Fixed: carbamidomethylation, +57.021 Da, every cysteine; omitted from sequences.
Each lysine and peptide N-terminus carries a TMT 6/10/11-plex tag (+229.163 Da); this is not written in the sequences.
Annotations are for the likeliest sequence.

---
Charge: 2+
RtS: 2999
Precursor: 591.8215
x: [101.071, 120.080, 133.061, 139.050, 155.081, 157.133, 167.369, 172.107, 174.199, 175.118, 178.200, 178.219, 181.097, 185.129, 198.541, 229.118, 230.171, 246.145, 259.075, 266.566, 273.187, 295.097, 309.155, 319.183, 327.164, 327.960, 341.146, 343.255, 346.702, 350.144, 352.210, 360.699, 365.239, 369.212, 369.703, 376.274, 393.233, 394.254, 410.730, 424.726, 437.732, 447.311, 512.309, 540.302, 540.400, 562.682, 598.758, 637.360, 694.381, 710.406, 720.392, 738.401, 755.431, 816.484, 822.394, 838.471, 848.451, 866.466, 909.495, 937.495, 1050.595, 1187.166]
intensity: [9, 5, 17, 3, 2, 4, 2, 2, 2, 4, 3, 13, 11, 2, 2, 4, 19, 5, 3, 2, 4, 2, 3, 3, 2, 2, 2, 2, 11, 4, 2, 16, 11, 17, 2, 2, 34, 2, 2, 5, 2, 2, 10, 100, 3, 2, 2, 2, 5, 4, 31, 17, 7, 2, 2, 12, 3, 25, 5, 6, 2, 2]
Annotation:
b(2): 540.302
b(1): 393.233
b(4)-H2O: 720.392
b(5): 866.466
cleaved tag: 230.171
b(4): 738.401
y(1): 133.061
a(5): 838.471
a(1): 365.239
a(2): 512.309
immonium Q: 101.071
b(6): 937.495
immonium F: 120.080
y(2): 246.145
y(2)-NH3: 229.118
int AL-CO: 157.133
a(4): 710.406
b(5)-H2O: 848.451
int PTQ-H2O: 309.155
b(3): 637.360
int PTQ: 327.164
b(7): 1050.595
int AL: 185.129
Top candidate: YFPTQALN
Probability: 99%
Chemical formula: C53[13C]4H84N11[15N]O15
Calculated mass: 1181.6284 Da
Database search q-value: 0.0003
Neutral mass: 1181.628 Da
Order taken from the database: none

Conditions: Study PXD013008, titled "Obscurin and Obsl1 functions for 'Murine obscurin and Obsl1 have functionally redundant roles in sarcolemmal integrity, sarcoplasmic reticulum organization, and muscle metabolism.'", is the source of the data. The analysed material came from Mus musculus. Recorded for this sample: run type: fraction series; material: tibialis anterior muscle. Protein digestion was performed with trypsin. MS2 spectra: HCD, acquired on LTQ Orbitrap Elite.